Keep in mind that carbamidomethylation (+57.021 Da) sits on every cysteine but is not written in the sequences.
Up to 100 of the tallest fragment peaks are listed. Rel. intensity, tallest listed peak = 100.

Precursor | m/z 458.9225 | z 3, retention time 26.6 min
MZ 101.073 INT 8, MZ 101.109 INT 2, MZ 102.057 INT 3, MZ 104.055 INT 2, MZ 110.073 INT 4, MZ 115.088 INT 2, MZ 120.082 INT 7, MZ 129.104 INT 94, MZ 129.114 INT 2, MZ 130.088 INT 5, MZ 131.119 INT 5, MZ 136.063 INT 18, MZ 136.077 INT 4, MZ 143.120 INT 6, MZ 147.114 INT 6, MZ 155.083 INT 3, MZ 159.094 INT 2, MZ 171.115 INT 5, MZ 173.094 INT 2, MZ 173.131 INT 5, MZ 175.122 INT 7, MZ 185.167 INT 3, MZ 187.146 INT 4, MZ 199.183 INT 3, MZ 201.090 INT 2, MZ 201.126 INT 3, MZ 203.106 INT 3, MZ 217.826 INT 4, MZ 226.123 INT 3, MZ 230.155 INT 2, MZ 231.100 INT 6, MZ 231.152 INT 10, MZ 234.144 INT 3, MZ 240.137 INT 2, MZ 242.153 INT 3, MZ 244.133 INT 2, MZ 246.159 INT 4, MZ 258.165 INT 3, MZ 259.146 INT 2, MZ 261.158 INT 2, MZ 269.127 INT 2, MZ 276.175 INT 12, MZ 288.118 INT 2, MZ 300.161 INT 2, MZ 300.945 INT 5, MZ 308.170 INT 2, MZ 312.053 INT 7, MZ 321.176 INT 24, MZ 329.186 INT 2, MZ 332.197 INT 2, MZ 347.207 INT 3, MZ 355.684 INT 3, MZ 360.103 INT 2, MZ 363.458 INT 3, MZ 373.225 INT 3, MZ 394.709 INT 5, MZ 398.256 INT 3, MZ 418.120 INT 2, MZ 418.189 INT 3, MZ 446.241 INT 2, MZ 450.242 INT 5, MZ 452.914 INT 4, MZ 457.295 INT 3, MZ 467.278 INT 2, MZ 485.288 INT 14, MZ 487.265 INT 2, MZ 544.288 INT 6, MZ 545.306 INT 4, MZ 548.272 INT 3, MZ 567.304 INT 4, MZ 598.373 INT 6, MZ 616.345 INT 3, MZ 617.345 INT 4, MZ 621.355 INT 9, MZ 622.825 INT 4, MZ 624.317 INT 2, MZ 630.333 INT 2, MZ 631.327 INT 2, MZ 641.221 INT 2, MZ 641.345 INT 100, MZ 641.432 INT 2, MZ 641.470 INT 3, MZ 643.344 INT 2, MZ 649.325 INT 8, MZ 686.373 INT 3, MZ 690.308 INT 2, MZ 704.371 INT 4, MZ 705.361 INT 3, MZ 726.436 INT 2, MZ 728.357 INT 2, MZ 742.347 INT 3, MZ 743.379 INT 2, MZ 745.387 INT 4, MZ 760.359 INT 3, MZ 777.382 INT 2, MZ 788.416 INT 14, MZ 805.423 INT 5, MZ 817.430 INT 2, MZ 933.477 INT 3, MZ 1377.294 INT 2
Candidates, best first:
1) RLQSLQTSEANK: 90%
Molecular formula: C56H99N19O21 | Precursor mass error: +14.1 ppm | Protein's organism: Carnobacterium maltaromaticum | Measured neutral mass: 1373.746 Da | Stretches of unproven order: R1-Q3, S8-E9
Marked peaks:
129.104 → y(1)-H2O
485.288 → b(4)
101.073 → Q immonium
649.325 → y(6)
147.114 → y(1)
598.373 → b(5)
130.088 → y(1)-NH3
452.914 → p-H2O^3
234.144 → b(4)-H2O^2
398.256 → b(3)
457.295 → a(4)
760.359 → y(7)-NH3
102.057 → E immonium
548.272 → y(5)
467.278 → b(4)-H2O
777.382 → y(7)
726.436 → b(6)
332.197 → y(3)
261.158 → y(2)
129.114 → a(1)
101.109 → K immonium
244.133 → y(2)-NH3
Likely interfering peptide: VAEAVAEAR, 2+, precursor 458.25. Ions: b(2) 171.115, y(1) 175.122, y(2) 246.159, b(3) 300.161, y(4) 446.241, y(6) 616.345, y(7) 745.387

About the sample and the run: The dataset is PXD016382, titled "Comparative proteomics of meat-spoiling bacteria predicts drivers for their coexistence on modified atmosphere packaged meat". Sample details: material: bacterial cells; medium: meat simulation medium; time: exponential growth phase. Digestion of the proteins employed trypsin. MS/MS on Q Exactive HF-X, fragmentation by HCD.